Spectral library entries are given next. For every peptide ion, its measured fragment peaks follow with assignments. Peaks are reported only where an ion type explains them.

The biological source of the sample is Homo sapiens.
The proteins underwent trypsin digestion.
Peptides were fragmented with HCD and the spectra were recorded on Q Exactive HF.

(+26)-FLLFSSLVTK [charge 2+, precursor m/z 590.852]
120.081 7 Imm-F
129.102 6 y1-H2O
130.086 4 y1-NH3
146.096 17 a1
147.112 8 y1
173.128 2 internal SL-CO
174.091 1 b1
201.123 4 internal SL
213.160 3 internal LV
230.150 3 y2-H2O
233.164 2 internal LF-CO
248.160 16 y2
259.180 100 a2
261.159 6 internal LF
270.145 7 internal SSL-H2O
287.175 31 b2
288.155 6 internal SSL
304.129 5 internal FSS-H2O
314.206 2 internal LVT
322.139 2 internal FSS
329.219 2 y3-H2O
347.228 8 y3
348.192 2 internal LFS
387.223 3 internal SSLV
400.259 6 b3
435.223 4 internal LFSS
460.312 3 y4
547.345 3 y5
616.364 2 y6-H2O
634.376 7 y6
781.444 10 y7
894.525 10 y8
Certainty: 0.85

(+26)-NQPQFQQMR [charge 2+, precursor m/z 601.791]
120.080 100 Imm-F
141.065 9 b1
158.092 48 y1-NH3
175.118 34 y1
241.129 6 a2
269.124 7 b2
306.158 5 y2
373.186 5 internal PQF
501.246 4 internal QPQF
562.274 8 y4
709.342 18 y5
820.375 10 y6-NH3
837.402 12 y6
917.428 5 y7-NH3
934.453 48 y7
Certainty: 0.85

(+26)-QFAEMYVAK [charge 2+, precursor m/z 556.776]
120.080 65 Imm-F
127.086 100 a1
129.102 65 y1-H2O
130.086 40 y1-NH3
136.075 67 Imm-Y
147.112 68 y1
155.081 10 b1
173.092 11 internal AE-CO
200.139 15 y2-H2O
201.086 43 internal AE
201.123 6 y2-NH3
218.149 82 y2
219.112 5 internal FA
233.095 10 internal EM-CO
235.144 17 internal YV-CO
261.090 24 internal EM
263.139 11 internal YV
267.116 24 internal MY-CO
274.154 65 a2
285.123 40 b2-NH3
295.110 28 internal MY
302.149 29 b2
317.217 41 y3
332.127 44 internal AEM
334.175 7 internal YVA
356.159 28 b3-NH3
373.186 15 b3
394.178 15 internal MYV
406.142 14 internal EMY-H2O
424.152 20 internal EMY
480.280 24 y4
485.202 17 b4-NH3
495.190 18 internal AEMY
502.228 40 b4
523.219 5 internal EMYV
611.320 23 y5
633.268 11 b5
722.351 8 y6-H2O
740.362 15 y6
811.400 19 y7
Certainty: 0.90